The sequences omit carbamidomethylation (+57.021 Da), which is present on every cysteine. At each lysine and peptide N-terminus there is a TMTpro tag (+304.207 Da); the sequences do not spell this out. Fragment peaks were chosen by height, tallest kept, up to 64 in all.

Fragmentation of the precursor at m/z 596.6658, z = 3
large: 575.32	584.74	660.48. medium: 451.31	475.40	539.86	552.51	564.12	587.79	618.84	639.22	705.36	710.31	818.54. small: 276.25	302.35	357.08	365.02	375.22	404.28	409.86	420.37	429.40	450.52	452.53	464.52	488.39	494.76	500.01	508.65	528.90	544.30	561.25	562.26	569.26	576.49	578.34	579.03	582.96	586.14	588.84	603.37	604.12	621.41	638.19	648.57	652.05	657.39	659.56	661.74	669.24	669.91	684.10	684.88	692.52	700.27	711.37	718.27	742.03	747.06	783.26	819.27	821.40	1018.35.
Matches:
#1 AAVGSGAMEASTK (confidence 0.99)
Chemical formula: C63[13C]14H132N16[15N]4O25S | Calculated monoisotopic mass: 1786.9744 Da | Mass error: +0.6 ppm | Explained intensity: 63% | Cleavages seen: 7 of 12 | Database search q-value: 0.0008 | Protein: TLC domain-containing protein 4 (Tlcd4, Q8CGF5) | Position in protein: 7-19 | Taxon: Mus musculus
Labelled peaks: b7²⁺ (409.86), y1 (451.31), b8²⁺ (475.40), b9²⁺ (539.86), y2 (552.51), b10²⁺ (575.32), y9-H2O²⁺ or y9-NH3²⁺ (584.74), b4 (603.37), b11²⁺ (618.84), y3-H2O (621.41), b12-H2O²⁺ (660.48), y4 (710.31), y4 iso1 (711.37), b7 (818.54)

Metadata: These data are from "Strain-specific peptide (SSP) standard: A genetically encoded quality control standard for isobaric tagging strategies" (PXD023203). This sample is of Mus musculus origin. Conditions of this sample: material: liver; mixed channels: liver from 8 mouse strains (129S1/SvImJ, A/J, C57BL/6J, CAST/EiJ, NOD/ShiLtJ, NZO/HlLtJ, PWK/PhJ, WSB/EiJ). Enzymatic digestion was performed using trypsin. Instrument used: Orbitrap Eclipse. Fragmentation used: CID. Fragment masses are of low resolution, good to about 0.5 m/z.